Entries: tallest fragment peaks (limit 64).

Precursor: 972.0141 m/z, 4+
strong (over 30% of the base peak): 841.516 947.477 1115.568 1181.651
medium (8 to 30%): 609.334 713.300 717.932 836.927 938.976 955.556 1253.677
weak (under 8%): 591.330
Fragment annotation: y17²⁺ (947.477) | y10 (1181.651) | y7 (841.516) | y8 (955.556) | y10²⁺ (591.330)
Call: GVQPLLDAVVDYLPSPVEVPPMNGTDPENPEITIIR
Assignment confidence: low, 60%
Other contenders: -
Precursor neutral mass: 3884.027 Da

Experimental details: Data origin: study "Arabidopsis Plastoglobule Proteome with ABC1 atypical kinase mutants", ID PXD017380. Sampled organism(s): Arabidopsis thaliana. The sample: strain: Col-0; time: 2.5 weeks growth; medium: soil, 16 hour photoperiod. Digest: trypsin. Source instrument: Q Exactive.